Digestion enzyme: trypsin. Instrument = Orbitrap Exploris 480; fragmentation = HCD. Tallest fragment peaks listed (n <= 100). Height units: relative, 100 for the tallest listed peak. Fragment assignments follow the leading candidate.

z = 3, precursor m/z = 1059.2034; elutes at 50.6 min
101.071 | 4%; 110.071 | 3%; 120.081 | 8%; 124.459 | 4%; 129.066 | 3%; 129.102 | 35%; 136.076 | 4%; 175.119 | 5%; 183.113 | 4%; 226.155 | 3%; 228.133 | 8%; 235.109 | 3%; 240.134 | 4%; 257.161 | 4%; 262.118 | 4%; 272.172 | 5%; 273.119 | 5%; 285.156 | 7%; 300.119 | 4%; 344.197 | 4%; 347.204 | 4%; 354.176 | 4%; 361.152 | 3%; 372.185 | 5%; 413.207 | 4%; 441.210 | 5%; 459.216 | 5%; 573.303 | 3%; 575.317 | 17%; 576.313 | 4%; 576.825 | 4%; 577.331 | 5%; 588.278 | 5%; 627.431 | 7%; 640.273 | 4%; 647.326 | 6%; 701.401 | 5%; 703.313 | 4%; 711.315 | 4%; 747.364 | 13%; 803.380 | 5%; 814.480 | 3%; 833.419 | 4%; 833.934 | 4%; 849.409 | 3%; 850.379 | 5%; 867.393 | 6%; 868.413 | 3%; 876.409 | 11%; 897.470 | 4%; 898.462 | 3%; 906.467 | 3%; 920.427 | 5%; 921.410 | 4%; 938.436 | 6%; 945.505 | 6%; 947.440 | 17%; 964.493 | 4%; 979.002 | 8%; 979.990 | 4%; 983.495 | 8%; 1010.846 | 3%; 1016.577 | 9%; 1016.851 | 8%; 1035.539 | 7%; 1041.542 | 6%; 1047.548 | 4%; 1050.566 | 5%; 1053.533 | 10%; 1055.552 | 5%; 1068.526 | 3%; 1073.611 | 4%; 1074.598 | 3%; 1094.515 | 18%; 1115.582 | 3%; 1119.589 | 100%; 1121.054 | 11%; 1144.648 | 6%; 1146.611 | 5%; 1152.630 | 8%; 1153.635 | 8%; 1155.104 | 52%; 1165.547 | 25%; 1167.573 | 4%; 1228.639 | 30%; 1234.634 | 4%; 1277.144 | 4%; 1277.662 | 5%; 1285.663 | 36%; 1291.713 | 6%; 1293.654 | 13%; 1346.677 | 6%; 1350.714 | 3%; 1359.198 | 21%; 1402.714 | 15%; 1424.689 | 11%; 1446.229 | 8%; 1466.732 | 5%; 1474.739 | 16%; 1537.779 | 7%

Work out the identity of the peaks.
175.119 is y1 +R; 347.204 is y3 +TA; 575.317 is y5 +VE; 747.364 is y7 +GD; 876.409 is y8 +E; 947.440 is y9 +A; 1094.515 is y10 +F; 1165.547 is y11 +A; 1293.654 is y12 +K; 647.326 is y12++; 1424.689 is y13 +M; 1537.779 is y14 +L; 897.470 is y16++ +QK; 979.002 is y17++ +Y; 1035.539 is y18++ +L; 1119.589 is y20++ +PA; 1155.104 is y21++ +A; 1228.639 is y22++ +F; 1285.663 is y23++ +N; 1359.198 is y24++ +F; 1402.714 is y25++ +S; 1446.229 is y26++ +S; 1474.739 is y27++ +G; 983.495 is y27+++; 129.066 is b2 +GA; 228.133 is b3 +V; 285.156 is b4 +G; 372.185 is b5 +S; 459.216 is b6 +S; 867.393 is b9 +FNF; 938.436 is b10 +A; 1041.542 is b20++; 1277.144 is y23-NH3++; 354.176 is b5-H2O; 441.210 is b6-H2O; 588.278 is b7-H2O; 703.313 is b8-NH3; 850.379 is b9-NH3; 920.427 is b10-H2O; 921.410 is b10-NH3; 1234.634 is b24-H2O++; 101.071 is a2; 257.161 is a4; 344.197 is a5; 1053.533 is precursor-NH3+++; 235.109 is internal SF; 240.134 is internal APA; 262.118 is internal FN; 573.303 is internal PALYQ; 701.401 is internal PALYQK; 120.081 is imm F; 136.076 is imm Y

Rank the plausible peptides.
1. GAVGSSFNFAPALYQKLMKAFAEGDVETAR (99%)